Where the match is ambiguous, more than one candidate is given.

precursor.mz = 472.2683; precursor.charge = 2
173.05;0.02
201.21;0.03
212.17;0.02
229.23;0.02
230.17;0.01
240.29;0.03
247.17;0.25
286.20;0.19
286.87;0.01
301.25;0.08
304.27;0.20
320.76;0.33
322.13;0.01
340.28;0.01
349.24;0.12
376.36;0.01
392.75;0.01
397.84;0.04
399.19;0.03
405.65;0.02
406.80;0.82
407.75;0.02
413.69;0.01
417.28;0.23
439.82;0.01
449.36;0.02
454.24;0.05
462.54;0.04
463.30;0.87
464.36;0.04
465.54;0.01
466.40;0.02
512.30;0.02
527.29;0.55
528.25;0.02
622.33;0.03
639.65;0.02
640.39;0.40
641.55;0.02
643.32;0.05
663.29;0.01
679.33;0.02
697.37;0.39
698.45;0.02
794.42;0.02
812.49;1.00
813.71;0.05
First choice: [TMT6plex]-APELGDL (firm)
Mods: a TMT 6/10/11-plex tag on the N-terminus; Calculated mass: 942.5225 Da; Precursor mass error: -0.5 ppm; Protein match: Transcription elongation factor 1 homolog (PAPYR_2743, A0ABQ8UNZ5)
Fragment annotation: y2-H2O 229.23; y2 247.17; y3-H2O 286.20; b1 301.25; y3 304.27; y4-H2O 399.19; y4 417.28; p-H2O++ 463.30; b3 527.29; b4-H2O 622.33; b4 640.39; b4 13C 641.55; y6 643.32; b5 697.37; b5 13C 698.45; b6-H2O 794.42; b6 812.49

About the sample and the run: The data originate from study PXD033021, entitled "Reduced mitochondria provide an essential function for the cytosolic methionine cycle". The sample was sourced from Paratrimastix pyriformis. Cleavage enzyme: trypsin. Instrument = Orbitrap Fusion; fragmentation = CID. The fragment scans are low resolution (about ±0.5 m/z).